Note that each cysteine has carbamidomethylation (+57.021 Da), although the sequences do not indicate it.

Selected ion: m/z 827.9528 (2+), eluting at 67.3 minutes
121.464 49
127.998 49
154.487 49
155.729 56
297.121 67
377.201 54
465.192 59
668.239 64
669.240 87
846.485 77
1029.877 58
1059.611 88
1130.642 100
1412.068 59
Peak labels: 377.201 (y3 +TEK) | 846.485 (y8) | 1059.611 (y10 +NV) | 1130.642 (y11 +A) | 297.121 (b3-H2O)
Shortlist:
- EANPLANVTVLGVTEK (0.90)
Mods: none; Error: -1.6 ppm; Intensity explained: 42%; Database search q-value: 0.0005; From protein: Alpha-glucosidase (agdA, Q12558); Species: Aspergillus oryzae

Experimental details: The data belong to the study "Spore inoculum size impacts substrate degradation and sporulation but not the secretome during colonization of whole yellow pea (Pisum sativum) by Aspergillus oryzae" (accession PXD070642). Species listed for the study: Lathyrus oleraceus and Aspergillus oryzae RIB40. Digestion was done with trypsin. Spectrometer: Orbitrap Exploris 480.